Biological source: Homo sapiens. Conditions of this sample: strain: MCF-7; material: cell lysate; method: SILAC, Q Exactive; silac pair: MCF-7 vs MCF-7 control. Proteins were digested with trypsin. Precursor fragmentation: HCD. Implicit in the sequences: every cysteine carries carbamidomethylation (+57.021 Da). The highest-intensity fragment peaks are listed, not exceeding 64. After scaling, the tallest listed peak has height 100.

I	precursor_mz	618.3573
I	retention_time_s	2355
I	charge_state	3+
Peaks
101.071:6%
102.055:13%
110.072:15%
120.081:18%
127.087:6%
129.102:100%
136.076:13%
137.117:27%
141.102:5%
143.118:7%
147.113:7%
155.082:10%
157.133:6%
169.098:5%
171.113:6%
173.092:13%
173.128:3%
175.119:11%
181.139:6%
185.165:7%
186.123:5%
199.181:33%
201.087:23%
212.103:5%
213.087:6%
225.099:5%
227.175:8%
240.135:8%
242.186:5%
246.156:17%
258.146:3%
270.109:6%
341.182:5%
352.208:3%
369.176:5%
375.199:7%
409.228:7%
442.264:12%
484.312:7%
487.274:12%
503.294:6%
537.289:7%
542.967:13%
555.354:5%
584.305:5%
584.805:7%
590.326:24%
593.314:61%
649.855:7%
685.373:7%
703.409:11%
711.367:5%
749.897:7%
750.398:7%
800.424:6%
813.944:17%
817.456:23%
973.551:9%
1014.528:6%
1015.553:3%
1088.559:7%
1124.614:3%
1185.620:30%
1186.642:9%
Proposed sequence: IIKEALPDGVNISKEAR, 99%
Formula: C81H141N23O26 | Calculated monoisotopic mass: 1852.0418 Da | Precursor mass error: +4.5 ppm | Share of listed intensity explained: 59% | Backbone bonds with an ion: 13 of 16 | From protein: DNA polymerase epsilon subunit 3 (POLE3, Q9NRF9) | Species: Homo sapiens
Peaks accounted for:
* 102.055 = imm(E)
* 173.092 = EA-CO internal
* 175.119 = y1+
* 199.181 = a2+
* 201.087 = EA internal
* 213.087 = PD internal
* 227.175 = b2+
* 240.135 = KE-H2O internal
* 242.186 = IK internal
* 246.156 = y2+
* 258.146 = KE internal
* 270.109 = PDG internal
* 352.208 = y6++
* 369.176 = PDGV internal
* 375.199 = y3+
* 409.228 = y7++
* 442.264 = IKEA internal
* 484.312 = b4+
* 487.274 = y9++
* 503.294 = y4+
* 542.967 = y15+++
* 555.354 = b5+
* 584.305 = y11-H2O++
* 584.805 = y11-NH3++
* 590.326 = y5+
* 593.314 = y11++
* 649.855 = y12++
* 685.373 = y13++
* 703.409 = y6+
* 749.897 = y14++
* 750.398 = y14++ M+1
* 800.424 = y7-NH3+
* 813.944 = y15++
* 817.456 = y7+
* 973.551 = y9+
* 1185.620 = y11+